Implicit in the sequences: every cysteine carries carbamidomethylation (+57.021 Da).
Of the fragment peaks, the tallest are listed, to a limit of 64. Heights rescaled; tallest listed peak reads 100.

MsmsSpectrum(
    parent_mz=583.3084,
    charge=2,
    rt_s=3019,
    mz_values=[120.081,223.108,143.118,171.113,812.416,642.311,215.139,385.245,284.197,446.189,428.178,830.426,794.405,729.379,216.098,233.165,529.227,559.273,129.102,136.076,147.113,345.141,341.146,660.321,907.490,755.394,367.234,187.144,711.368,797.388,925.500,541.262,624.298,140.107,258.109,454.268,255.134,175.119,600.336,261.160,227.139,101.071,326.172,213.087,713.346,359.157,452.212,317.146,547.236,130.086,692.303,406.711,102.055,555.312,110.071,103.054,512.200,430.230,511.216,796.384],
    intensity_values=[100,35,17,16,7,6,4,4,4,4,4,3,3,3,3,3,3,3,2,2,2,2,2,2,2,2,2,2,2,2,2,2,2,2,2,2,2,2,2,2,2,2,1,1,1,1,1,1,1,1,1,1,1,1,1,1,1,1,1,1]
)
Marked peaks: [(101.071, "imm(Q)"), (102.055, "imm(E)"), (120.081, "imm(F)"), (143.118, "a2"), (171.113, "b2"), (187.144, "internal-LT-CO"), (215.139, "internal-LT"), (216.098, "internal-SQ"), (223.108, "y2"), (233.165, "internal-LF-CO"), (258.109, "internal-QE"), (261.160, "internal-LF"), (284.197, "b3"), (317.146, "internal-TSQ"), (341.146, "internal-QET-H2O"), (345.141, "internal-SQE"), (359.157, "internal-QET"), (367.234, "b4-H2O"), (385.245, "b4"), (430.230, "internal-LTSQ"), (446.189, "internal-TSQE"), (454.268, "b5-H2O"), (600.336, "b6"), (711.368, "b7-H2O"), (729.379, "b7"), (812.416, "b8-H2O"), (830.426, "b8"), (925.500, "b9-H2O")]
Leading candidate: AVLTSQETLFG, firm, 99%
Mods: none; Monoisotopic mass: 1164.6027 Da; Explained intensity: 79%; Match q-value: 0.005; Measured neutral mass: 1164.602 Da; Stretches of unproven order: A1-V2, S5-Q6, F10-G11

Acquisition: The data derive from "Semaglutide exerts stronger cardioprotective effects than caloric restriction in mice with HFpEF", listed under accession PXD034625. The specimen is from Mus musculus. Experimental condition: material: blood plasma. Proteins were subjected to digestion with trypsin. Method used for fragmentation: HCD.